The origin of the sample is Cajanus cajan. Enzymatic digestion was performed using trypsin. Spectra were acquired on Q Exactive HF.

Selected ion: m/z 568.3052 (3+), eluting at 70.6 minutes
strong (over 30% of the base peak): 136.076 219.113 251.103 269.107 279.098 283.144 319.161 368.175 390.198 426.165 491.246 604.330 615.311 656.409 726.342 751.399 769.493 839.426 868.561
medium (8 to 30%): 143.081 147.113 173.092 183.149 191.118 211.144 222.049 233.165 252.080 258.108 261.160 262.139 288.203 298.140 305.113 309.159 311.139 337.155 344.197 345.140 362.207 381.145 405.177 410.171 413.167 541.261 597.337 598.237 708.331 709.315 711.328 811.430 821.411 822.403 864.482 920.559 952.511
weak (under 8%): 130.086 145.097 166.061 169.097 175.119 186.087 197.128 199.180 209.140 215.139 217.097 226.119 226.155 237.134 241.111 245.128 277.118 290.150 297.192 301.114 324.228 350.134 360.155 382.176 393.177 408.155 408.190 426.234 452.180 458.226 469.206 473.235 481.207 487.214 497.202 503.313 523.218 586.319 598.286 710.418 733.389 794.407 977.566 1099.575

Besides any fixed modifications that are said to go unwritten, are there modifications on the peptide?
Modifications to report: none.

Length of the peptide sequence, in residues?
Peptide length = 16 residues.

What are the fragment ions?
147.11  y1+ +K
262.14  y2+ +D
319.16  y3+ +G
390.20  y4+ +A
491.25  y5+ +T
604.33  y6+ +L
751.40  y7+ +F
864.48  y8+ +I
977.57  y9+ +L
226.16  b2+ +KP
297.19  b3+ +A
426.23  b4+ +E
541.26  b5+ +D
598.29  b6+ +G
726.34  b7+ +Q
839.43  b8+ +L
952.51  b9+ +I
1099.58  b10+ +F
130.09  y1-NH3+
473.24  y5-H2O+
586.32  y6-H2O+
733.39  y7-H2O+
708.33  b7-H2O+
709.32  b7-NH3+
821.41  b8-H2O+
822.40  b8-NH3+
811.43  a8+
298.14  int. PAE
301.11  int. DGQ
344.20  int. FLT-H2O
345.14  int. TAGD
362.21  int. FLT
413.17  int. PAED

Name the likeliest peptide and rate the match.
KPAEDGQLIFLTAGDK - 0.99

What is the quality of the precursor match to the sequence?
0.0 ppm, based on a calculated m/z of 568.3052.

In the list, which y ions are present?
y1, y2, y3, y4, y5, y6, y7, y8 and y9.

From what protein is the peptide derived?
Oxidoreductase GLYR1 (KK1_013795, A0A151SUE8), residues 115 to 130.